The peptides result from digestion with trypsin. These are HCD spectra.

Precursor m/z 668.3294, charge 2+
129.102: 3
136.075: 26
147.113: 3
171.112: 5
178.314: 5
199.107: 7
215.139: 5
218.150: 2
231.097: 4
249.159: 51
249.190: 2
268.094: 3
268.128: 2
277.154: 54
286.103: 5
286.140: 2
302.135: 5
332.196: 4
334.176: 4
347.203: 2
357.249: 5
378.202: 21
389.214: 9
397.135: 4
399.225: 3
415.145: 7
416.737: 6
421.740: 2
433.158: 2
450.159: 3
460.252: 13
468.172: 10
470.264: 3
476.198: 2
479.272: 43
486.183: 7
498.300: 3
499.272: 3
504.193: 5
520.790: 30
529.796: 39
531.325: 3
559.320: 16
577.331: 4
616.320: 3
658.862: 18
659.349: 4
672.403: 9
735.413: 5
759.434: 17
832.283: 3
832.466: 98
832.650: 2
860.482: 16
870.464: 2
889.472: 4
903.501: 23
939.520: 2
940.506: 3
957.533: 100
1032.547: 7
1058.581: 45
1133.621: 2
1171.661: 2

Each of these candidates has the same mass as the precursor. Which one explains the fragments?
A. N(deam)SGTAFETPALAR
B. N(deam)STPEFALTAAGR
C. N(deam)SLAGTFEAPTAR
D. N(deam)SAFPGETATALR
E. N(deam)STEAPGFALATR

E - N(deam)STEAPGFALATR. The number of matched b and y ions is 0 for A, 1 for B, 1 for C, 1 for D and 9 for E.

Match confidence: near certain, 98%
Explained peaks:
832.466 y8
903.501 y9
415.145 b4-18
486.183 b5-18
1032.547 y10
416.737 y8^2
286.103 b3-18
504.193 b5
735.413 y7
302.135 int. TEA
332.196 int. FAL
531.325 y5
433.158 b4
347.203 y3
476.198 a5